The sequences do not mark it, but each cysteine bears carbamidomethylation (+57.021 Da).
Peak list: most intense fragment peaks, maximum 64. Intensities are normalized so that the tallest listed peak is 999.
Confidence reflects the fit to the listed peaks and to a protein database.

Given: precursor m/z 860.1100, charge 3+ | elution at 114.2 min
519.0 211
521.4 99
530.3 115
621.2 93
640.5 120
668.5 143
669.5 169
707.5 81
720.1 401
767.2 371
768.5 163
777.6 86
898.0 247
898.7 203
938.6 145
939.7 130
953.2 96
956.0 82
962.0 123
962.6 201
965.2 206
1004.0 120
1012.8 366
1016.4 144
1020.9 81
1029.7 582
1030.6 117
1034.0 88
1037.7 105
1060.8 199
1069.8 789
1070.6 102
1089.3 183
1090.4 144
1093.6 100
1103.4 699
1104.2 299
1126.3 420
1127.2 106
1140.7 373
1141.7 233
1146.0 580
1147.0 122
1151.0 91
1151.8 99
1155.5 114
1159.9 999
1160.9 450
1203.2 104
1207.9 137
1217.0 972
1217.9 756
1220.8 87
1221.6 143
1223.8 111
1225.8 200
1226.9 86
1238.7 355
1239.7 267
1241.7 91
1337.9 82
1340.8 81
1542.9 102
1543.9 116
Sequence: LRELGVQAASDTVSDTEREFLNK
Match confidence: firm, 99%
Not ruled out: none in contention
Modified residues: none | Molecular formula: C109H180N32O40 | Calculated mass: 2577.3035 Da | Precursor mass error: +1.8 ppm | Share of listed intensity explained: 48% | Bond coverage: 15 of 22 | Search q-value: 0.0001 | Order taken from the database: L1-R2, E3-L4, G5-V6, Q7-A9, T16-R18
Annotation:
521.4	y4
1151.8	y9
1238.7	y10
1337.9	y11
669.5	y11++
720.1	y12++
777.6	y13++
1034.0	y19++
1155.5	y21++
668.5	b6
938.6	b9
1140.7	b11
1241.7	b12
621.2	b12++
1340.8	b13
1542.9	b15
965.2	b18++
1029.7	b19++
1103.4	b20++
1159.9	b21++
1217.0	b22++
1221.6	y10-NH3
519.0	y8++ or y13+++
768.5	a7 or y13-H2O++
956.0	y17++ or b18-H2O++
1141.7	b11 isotope
1239.7	y10 isotope
1543.9	b15 isotope

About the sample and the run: Experimental condition: organism: Bdellovibrio bacteriovorus; material: cells; extract: sucrose gradient top fraction (soluble cytosolic proteins); method: LTQ Orbitrap Velos, CID, 120 min stepped gradient. Digestion: trypsin. Fragmentation mode: CID. Fragments were measured at unit resolution, so match them within 0.5 m/z.